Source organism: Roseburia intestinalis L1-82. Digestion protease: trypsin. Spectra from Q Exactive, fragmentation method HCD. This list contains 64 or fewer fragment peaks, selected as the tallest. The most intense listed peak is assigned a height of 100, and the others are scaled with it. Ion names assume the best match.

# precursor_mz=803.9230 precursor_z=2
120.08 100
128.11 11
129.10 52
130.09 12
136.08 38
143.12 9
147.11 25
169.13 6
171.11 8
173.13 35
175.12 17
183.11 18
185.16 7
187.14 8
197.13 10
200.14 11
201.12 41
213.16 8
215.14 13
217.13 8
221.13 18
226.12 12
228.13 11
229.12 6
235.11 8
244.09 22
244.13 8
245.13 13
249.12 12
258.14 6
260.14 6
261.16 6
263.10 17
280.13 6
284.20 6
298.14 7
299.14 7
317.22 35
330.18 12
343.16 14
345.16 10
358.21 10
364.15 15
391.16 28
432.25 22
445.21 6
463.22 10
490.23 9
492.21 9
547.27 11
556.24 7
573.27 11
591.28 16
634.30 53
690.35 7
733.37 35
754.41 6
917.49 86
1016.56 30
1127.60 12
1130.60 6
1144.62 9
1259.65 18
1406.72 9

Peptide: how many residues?
Number of residues: 15.

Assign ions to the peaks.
{"y1 +K": 147.11, "y3 +GI": 317.22, "y4 +N(+0.98)": 432.25, "y5 +D": 547.27, "y6 +S": 634.30, "y7 +V": 733.37, "y9 +LA": 917.49, "y10 +V": 1016.56, "y11 +Q": 1144.62, "y12 +D": 1259.65, "y13 +F": 1406.72, "b2 +VT": 201.12, "b4 +FD": 463.22, "b5 +Q": 591.28, "b6 +V": 690.35, "y1-H2O": 129.10, "y1-NH3": 130.09, "y11-NH3": 1127.60, "b2-H2O": 183.11, "b3-H2O": 330.18, "b4-H2O": 445.21, "b5-H2O": 573.27, "a2": 173.13, "int(AV-CO)": 143.12, "int(AV)": 171.11, "int(VL-CO)": 185.16, "int(QV-CO)": 200.14, "int(VL)": 213.16, "int(TF-CO)": 221.13, "int(QV)": 228.13, "int(FD-CO)": 235.11, "int(DQ)": 244.09, "int(TF)": 249.12, "int(AVS)": 258.14, "int(FD)": 263.10, "int(VLA)": 284.20, "int(DQV)": 343.16, "int(TFD)": 364.15, "int(FDQ)": 391.16, "int(FDQV)": 490.23, "int(TFDQ)": 492.21, "imm. F": 120.08}

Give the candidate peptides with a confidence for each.
VTFDQVLAVSDN(+0.98)GIK
Estimated probability: 99%
Lower-ranked matches: none

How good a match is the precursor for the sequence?
Against the calculated m/z of 803.9198, the error is +4.0 ppm.